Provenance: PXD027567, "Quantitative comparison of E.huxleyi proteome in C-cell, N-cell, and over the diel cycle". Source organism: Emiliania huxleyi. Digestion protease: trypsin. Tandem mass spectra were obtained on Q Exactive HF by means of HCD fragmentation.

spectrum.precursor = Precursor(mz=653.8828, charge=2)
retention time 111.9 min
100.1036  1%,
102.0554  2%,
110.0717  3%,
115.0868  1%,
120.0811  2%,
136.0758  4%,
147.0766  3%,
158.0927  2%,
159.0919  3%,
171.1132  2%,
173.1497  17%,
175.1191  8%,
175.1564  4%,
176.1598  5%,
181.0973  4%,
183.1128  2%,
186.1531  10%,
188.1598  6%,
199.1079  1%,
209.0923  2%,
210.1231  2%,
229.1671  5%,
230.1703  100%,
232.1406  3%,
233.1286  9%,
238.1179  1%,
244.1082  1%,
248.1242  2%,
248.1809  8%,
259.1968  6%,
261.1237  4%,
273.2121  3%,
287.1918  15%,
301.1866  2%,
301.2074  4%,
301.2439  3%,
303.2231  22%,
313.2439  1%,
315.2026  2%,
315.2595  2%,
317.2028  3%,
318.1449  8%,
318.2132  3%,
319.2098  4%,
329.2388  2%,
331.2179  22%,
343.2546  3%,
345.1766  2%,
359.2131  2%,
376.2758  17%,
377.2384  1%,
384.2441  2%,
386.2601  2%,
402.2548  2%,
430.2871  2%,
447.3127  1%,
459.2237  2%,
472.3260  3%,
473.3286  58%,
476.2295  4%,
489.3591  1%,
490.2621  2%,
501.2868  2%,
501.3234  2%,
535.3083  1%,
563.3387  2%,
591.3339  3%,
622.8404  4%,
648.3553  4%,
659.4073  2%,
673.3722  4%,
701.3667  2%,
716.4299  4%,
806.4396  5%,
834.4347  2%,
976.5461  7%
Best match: [TMT6plex]-TPYGWPK[TMT6plex] (fairly high, 95%)
Modifications: a TMT 6/10/11-plex tag on the N-terminus and a TMT 6/10/11-plex tag on K7; Calculated mass: 1305.7487 Da; Matched intensity: 56%; Bond coverage: 5 of 6; Residues whose order the peaks leave open: P2-Y3
Assigned peaks:
mz,ion
136.0758,Imm-Y
159.0919,Imm-W
230.1703,tag ion
303.2231,a1
318.1449,internal PYG
331.2179,b1
376.2758,y1
473.3286,y2
563.3387,a3
591.3339,b3
648.3553,b4
659.4073,y3
716.4299,y4
806.4396,a5
834.4347,b5
976.5461,y6